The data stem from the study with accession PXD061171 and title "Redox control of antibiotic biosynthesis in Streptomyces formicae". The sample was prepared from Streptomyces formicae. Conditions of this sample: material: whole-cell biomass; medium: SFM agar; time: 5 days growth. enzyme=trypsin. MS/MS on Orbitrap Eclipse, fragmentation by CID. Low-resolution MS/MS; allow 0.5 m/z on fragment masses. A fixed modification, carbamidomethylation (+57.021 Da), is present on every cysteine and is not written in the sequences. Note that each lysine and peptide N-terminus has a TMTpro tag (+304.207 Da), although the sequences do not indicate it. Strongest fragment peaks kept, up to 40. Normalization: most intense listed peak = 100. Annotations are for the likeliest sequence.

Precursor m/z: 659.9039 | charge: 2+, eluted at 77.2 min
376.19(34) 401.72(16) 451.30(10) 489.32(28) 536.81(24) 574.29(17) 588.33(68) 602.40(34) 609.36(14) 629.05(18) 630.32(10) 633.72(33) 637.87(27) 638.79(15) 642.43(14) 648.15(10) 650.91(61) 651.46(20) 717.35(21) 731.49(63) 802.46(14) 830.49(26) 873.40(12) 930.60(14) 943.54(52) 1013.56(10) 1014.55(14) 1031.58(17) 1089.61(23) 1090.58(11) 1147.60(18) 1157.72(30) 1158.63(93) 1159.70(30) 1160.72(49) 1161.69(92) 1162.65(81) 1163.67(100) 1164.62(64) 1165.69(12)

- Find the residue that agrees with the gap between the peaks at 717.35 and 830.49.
  The match is leucine or isoleucine (L/I): gap 113.14, residue mass 113.08.

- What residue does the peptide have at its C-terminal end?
  Arginine (R)

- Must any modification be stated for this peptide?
  No, there is none to report.

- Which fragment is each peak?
  y6 (588.33), y7 (717.35), y8 (830.49), y9 (943.54), b1 (376.19), b2 (489.32), b3 (602.40), b4 (731.49), b5 (802.46), b6 (873.40), b7 (930.60), b8 (1031.58), b8-H2O (1013.56), a3 (574.29), precursor-H2O++ (650.91)

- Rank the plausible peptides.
  ALLEAAGTLR - 99%

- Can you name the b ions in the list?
  b1, b2, b3, b4, b5, b6, b7 and b8.

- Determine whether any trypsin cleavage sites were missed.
  No.

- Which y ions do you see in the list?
  y6, y7, y8 and y9.